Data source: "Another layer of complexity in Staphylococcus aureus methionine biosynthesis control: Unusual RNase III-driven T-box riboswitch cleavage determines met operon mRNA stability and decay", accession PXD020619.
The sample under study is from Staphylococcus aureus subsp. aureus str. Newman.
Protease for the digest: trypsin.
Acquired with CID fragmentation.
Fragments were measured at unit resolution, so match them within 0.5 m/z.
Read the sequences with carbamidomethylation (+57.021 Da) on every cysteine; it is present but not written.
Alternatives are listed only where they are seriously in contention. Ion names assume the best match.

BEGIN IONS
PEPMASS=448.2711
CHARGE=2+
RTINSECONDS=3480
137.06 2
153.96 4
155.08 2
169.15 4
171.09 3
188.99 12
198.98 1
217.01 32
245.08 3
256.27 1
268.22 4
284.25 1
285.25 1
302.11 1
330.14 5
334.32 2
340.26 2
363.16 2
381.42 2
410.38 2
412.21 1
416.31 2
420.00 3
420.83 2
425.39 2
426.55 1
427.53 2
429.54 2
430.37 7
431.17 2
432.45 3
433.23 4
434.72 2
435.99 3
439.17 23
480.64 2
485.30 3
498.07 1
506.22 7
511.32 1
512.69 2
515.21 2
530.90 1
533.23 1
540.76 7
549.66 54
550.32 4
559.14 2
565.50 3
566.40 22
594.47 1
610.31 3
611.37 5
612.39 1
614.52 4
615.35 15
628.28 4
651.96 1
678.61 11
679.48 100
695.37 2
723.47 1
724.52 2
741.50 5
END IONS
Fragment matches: 137.06 y1-H2O, 188.99 a2, 217.01 b2, 268.22 y2, 330.14 b3, 381.42 y3, 439.17 precursor-H2O++, 566.40 y5, 610.31 b6-H2O, 611.37 b6-NH3, 612.39 b6-NH3 isotope, 628.28 b6, 679.48 y6, 741.50 b7
Sequences that fit:
1. SEINAIIK(+8): 99%
Modified residues: a heavy SILAC label on K8; Cleavages seen: 5 of 7; Protein's organism: Staphylococcus aureus; Observed mass: 894.528 Da; Residues whose order the peaks leave open: S1-E2, N4-A5